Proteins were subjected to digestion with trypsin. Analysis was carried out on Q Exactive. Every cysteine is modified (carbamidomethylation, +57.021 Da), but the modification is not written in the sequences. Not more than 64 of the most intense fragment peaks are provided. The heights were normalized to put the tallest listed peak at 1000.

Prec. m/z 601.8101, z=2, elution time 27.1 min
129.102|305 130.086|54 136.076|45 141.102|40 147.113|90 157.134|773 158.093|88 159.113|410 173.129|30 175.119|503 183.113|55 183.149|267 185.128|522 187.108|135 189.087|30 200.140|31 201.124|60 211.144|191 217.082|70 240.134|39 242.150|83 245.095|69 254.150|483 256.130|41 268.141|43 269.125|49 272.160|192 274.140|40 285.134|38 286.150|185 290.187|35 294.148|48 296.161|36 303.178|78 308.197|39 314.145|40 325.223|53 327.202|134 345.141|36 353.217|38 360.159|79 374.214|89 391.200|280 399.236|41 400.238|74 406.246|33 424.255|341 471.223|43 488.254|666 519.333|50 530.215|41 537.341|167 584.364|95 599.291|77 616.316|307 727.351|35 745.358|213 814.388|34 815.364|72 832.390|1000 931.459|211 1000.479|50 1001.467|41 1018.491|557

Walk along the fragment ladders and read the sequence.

A neutral mass of 1201.606 Da follows from the precursor at m/z 601.8101 with charge 2+.

Beginning at water plus a proton (19.018), read the y ions from the C-terminus:
y1 175.119: +156.101 = R
y2 303.178: +128.059 = Q
y3 374.214: +71.036 = A
y4 488.254: +114.040 = N
y5 616.316: +128.062 = Q
y6 745.358: +129.042 = E
y7 832.390: +87.032 = S
y8 931.459: +99.069 = V
y9 1018.491: +87.032 = S
Spacing between the final y ion and MH+: 184.12 = perhaps A + L/I (order unknown)

b-ion series, N-terminus onward, starting at 1.007 (a proton):
b2 185.128: +184.121 = perhaps A + L/I (order unknown)
b3 272.160: +87.032 = S

These steps get as far as (184.121 Da)SVSEQNAQR, leaving the gaps open.

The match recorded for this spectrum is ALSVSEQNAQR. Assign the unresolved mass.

The gap of 184.121 is AL, calculated 184.121.
Peptide mass: 1201.605 Da (calculated).

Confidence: 0.99
Matched peaks: 175.119: y1, 303.178: y2, 374.214: y3, 488.254: y4, 616.316: y5, 745.358: y6, 832.390: y7, 931.459: y8, 1018.491: y9, 185.128: b2, 272.160: b3, 158.093: y1-NH3, 286.150: y2-NH3, 599.291: y5-NH3, 727.351: y6-H2O, 815.364: y7-NH3, 1000.479: y9-H2O, 1001.467: y9-NH3, 254.150: b3-H2O, 353.217: b4-H2O, 157.134: a2, 159.113: int SV-CO, 173.129: int LS-CO, 183.113: int LS-H2O, 187.108: int SV, 189.087: int SE-CO, 201.124: int LS, 217.082: int SE, 256.130: int SVS-H2O, 274.140: int SVS, 314.145: int QNA, 345.141: int SEQ